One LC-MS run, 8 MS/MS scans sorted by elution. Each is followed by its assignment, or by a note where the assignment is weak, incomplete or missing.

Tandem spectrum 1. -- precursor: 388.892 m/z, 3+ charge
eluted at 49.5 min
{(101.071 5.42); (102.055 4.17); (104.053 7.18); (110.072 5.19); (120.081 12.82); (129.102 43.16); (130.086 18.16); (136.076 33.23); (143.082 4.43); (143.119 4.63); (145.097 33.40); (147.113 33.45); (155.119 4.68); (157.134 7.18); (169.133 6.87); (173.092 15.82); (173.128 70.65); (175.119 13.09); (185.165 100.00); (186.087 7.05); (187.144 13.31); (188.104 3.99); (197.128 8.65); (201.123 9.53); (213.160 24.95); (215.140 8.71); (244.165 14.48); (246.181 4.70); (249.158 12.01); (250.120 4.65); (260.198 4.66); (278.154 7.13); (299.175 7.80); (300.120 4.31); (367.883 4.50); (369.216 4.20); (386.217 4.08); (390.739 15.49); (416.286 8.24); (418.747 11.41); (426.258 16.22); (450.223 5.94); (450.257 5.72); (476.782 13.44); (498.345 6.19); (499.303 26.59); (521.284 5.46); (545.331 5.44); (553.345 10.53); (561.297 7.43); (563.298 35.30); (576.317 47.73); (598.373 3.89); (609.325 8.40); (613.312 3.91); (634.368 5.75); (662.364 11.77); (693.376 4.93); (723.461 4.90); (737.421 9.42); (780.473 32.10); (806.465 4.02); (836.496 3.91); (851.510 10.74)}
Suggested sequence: NTIVKDFTVK, probability 90%
Ions assigned:
- 147.113: y1+
- 246.181: y2+
- 609.325: y5+
- 737.421: y6+
- 369.216: y6++
- 836.496: y7+
- 418.747: y7++
- 129.102: y1-H2O+
- 130.086: y1-NH3+
- 188.104: a2+
- 120.081: imm(F)
Probably mixed in: VITAGGIHGVIK (3+, m/z 388.91): b2+ 213.160, y2+ 260.198, y4+ 416.286, y5+ 553.345, y8+ 780.473, y9+ 851.510

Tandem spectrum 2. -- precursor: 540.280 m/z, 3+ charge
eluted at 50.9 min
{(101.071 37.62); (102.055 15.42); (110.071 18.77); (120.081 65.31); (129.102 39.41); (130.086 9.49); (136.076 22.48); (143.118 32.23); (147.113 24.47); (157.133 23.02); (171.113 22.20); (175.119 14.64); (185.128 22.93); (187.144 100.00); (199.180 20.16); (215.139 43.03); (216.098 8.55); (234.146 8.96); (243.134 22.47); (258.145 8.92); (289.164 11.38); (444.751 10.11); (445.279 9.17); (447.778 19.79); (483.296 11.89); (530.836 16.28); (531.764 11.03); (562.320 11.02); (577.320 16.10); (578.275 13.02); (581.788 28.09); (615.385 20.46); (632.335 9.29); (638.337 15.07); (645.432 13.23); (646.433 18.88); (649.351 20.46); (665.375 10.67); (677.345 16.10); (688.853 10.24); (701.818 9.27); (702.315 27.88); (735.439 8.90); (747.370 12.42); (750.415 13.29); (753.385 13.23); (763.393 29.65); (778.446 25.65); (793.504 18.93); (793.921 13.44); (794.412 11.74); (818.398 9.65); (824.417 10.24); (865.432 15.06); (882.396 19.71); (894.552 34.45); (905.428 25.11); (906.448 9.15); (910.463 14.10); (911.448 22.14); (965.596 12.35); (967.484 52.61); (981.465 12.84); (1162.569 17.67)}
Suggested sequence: LETISGLSADEAKER, probability 99%
Ions assigned:
- 175.119: y1+
- 632.335: y5+
- 818.398: y7+
- 905.428: y8+
- 1162.569: y11+
- 581.788: y11++
- 638.337: y12++
- 688.853: y13++
- 243.134: b2+
- 215.139: a2+
- 102.055: imm(E)
Probably mixed in: IGFNSSAGISK (2+, m/z 540.79): y1+ 147.113, b2+ 171.113, y2+ 234.146, y6+ 562.320, y7+ 649.351, y8+ 763.393, y9+ 910.463, y10+ 967.484

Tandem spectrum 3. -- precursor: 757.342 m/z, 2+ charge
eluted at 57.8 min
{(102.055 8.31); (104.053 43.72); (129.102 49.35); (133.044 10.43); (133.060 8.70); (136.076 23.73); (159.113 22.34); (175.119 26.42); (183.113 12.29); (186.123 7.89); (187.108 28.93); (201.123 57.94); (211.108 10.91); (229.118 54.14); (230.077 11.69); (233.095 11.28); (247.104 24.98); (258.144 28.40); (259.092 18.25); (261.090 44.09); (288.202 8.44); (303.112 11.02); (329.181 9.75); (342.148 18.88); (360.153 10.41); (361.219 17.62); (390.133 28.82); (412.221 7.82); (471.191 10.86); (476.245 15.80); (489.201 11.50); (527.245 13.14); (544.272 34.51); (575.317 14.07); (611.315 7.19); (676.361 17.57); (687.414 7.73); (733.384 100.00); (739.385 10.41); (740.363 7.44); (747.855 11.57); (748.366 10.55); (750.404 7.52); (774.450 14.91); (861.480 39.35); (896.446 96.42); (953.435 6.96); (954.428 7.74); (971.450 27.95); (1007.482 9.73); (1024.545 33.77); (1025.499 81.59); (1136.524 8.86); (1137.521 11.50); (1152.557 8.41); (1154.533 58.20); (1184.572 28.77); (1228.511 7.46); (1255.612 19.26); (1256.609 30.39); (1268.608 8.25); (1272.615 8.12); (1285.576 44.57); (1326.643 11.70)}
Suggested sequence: EVMEEYGTVDSVR, probability 99%
Ions assigned:
- 175.119: y1+
- 361.219: y3+
- 476.245: y4+
- 575.317: y5+
- 676.361: y6+
- 733.384: y7+
- 896.446: y8+
- 1154.533: y10+
- 1285.576: y11+
- 229.118: b2+
- 489.201: b4+
- 1007.482: y9-H2O+
- 1136.524: y10-H2O+
- 211.108: b2-H2O+
- 342.148: b3-H2O+
- 471.191: b4-H2O+
- 102.055: a1+
- 201.123: a2+
- 159.113: int SV-CO
- 187.108: int SV
- 233.095: int ME-CO
- 258.144: int GTV
- 259.092: int EE
- 261.090: int ME
- 390.133: int MEE
- 104.053: imm(M)
- 136.076: imm(Y)
- 1137.521: y10-H2O+ iso1

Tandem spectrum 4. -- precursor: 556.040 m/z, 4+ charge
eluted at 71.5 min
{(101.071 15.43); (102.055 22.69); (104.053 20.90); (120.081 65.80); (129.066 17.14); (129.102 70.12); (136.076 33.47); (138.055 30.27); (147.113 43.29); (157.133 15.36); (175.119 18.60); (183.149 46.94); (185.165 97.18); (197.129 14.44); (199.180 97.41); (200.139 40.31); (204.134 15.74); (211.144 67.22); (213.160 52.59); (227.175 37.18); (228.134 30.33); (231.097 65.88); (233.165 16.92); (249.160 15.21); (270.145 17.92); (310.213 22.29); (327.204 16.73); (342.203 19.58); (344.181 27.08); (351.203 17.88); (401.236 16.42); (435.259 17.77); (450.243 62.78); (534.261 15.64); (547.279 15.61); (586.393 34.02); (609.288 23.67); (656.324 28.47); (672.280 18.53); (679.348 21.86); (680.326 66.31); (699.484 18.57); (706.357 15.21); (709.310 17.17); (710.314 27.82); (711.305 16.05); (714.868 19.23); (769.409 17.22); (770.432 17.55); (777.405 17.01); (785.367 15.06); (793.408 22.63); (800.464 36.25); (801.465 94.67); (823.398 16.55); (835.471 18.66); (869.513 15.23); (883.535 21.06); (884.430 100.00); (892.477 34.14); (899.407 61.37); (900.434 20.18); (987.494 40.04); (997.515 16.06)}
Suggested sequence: AGMTREDLLKGNAAIAEEFGK, probability 90%
Ions assigned:
- 147.113: y1+
- 204.134: y2+
- 351.203: y3+
- 609.288: y5+
- 680.326: y6+
- 793.408: y7+
- 129.066: b2+
- 987.494: b9+
- 679.348: b13++
- 714.868: b14++
- 129.102: y1-H2O+
- 706.357: b14-NH3++
- 101.071: a2+
- 102.055: imm(E)
- 104.053: imm(M)
- 120.081: imm(F)

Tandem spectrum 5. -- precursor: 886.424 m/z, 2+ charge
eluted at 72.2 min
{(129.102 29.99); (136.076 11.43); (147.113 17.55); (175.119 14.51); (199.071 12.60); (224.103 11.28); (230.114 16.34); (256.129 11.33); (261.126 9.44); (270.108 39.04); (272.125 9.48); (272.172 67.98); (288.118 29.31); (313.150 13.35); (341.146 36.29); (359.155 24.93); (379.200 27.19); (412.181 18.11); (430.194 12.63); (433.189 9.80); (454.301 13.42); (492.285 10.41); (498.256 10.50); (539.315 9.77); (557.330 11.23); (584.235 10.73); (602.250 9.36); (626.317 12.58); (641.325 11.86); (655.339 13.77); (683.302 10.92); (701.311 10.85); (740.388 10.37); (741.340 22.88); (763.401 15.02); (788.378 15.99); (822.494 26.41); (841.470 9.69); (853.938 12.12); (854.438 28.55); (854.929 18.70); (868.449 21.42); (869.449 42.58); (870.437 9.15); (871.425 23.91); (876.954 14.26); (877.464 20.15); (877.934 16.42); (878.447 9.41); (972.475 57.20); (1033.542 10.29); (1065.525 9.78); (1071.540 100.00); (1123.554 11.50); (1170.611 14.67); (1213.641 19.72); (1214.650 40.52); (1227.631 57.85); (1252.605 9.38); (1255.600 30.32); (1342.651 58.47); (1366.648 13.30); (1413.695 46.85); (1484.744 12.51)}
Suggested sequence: ESAAADGVVTSEYITMK, probability 99%
Ions assigned:
- 147.113: y1+
- 379.200: y3+
- 492.285: y4+
- 871.425: y7+
- 972.475: y8+
- 1071.540: y9+
- 1170.611: y10+
- 1227.631: y11+
- 1342.651: y12+
- 1413.695: y13+
- 1484.744: y14+
- 288.118: b3+
- 359.155: b4+
- 430.194: b5+
- 701.311: b8+
- 129.102: y1-H2O+
- 261.126: y2-NH3+
- 199.071: b2-H2O+
- 270.108: b3-H2O+
- 341.146: b4-H2O+
- 412.181: b5-H2O+
- 584.235: b7-H2O+
- 683.302: b8-H2O+
- 230.114: int SAA
- 272.125: int DGV
- 136.076: imm(Y)

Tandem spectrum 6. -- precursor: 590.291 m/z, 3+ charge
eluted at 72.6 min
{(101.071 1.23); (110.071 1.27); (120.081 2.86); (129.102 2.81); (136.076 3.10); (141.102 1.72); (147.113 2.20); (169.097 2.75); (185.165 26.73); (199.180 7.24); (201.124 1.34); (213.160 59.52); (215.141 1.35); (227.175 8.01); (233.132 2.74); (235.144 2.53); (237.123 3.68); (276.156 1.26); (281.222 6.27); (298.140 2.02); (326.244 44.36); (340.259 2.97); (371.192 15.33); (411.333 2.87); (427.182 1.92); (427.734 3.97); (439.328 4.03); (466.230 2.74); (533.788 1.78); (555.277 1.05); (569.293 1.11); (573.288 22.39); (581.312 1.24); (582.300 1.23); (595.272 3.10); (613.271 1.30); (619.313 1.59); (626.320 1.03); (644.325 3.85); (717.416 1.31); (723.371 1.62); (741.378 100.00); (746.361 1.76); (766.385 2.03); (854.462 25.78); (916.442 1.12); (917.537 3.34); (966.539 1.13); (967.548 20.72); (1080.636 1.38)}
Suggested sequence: M[Oxidation]LQEAVDSLFDNSRK, probability 90%
Ions assigned:
- 147.113: y1+
- 619.313: y5+
- 766.385: y6+
- 626.320: y11++
- 129.102: y1-H2O+
- 746.361: y13-NH3++
- 233.132: a2+
- 101.071: imm(Q)
- 120.081: imm(F)
Probably mixed in: VLILPAPAEEK (2+, m/z 590.35): b2+ 213.160, y2+ 276.156, b3+ 326.244, b4+ 439.328, y5+ 573.288, y6+ 644.325, y7+ 741.378, y8+ 854.462, y9+ 967.548, y10+ 1080.636

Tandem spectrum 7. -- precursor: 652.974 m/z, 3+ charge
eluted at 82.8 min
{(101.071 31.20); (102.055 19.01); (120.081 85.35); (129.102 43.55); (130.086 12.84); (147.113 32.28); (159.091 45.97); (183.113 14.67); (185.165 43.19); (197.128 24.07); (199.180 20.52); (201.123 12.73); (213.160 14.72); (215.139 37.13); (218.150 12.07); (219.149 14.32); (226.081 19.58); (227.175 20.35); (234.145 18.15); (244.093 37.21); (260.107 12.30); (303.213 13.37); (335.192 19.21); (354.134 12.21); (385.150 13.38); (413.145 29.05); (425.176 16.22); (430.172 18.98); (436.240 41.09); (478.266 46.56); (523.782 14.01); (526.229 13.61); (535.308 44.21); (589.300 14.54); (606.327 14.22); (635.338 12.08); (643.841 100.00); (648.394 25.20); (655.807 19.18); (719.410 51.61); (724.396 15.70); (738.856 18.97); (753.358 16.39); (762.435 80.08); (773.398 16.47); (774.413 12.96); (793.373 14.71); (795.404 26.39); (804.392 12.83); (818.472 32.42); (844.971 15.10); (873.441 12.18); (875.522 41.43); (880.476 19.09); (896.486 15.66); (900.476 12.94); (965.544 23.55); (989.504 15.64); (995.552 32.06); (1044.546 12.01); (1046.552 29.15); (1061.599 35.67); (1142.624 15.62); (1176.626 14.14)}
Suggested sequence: EIEFQTLEM[Oxidation]ELC[Carbamidomethyl]DKR, probability 60%
Ions assigned:
- 303.213: y2+
- 655.807: y10++
- 793.373: y12++
- 102.055: a1+
- 215.139: a2+
- 101.071: imm(Q)
- 120.081: imm(F)

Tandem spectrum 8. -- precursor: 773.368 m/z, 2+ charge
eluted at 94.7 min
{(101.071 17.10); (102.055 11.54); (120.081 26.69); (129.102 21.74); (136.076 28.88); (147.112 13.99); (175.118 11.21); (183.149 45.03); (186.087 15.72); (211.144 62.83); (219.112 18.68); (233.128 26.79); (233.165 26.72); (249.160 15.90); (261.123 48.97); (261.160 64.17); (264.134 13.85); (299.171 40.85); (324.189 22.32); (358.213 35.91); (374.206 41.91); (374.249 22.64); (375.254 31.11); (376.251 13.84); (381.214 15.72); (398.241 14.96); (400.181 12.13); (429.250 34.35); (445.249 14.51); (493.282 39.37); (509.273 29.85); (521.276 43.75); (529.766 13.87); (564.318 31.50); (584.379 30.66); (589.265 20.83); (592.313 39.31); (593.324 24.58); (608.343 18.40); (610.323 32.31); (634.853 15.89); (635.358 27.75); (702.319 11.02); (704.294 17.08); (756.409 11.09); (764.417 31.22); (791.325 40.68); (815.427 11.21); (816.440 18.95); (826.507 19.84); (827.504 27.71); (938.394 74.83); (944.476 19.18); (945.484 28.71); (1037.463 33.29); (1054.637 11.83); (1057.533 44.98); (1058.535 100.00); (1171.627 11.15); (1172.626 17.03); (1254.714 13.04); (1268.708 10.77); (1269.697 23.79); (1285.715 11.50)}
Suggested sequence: [Gln->pyro-Glu]-QVLGQVFSDGADNGR, probability 99%
Ions assigned:
- 175.118: y1+
- 589.265: y6+
- 704.294: y7+
- 791.325: y8+
- 938.394: y9+
- 1037.463: y10+
- 324.189: b3+
- 381.214: b4+
- 509.273: b5+
- 608.343: b6+
- 101.071: imm(Q)
- 120.081: imm(F)

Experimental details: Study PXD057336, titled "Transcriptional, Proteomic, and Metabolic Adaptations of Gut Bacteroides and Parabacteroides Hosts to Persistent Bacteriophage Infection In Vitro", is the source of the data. The protein sample was treated with trypsin for digestion. MS/MS on Orbitrap Exploris 480, fragmentation by HCD.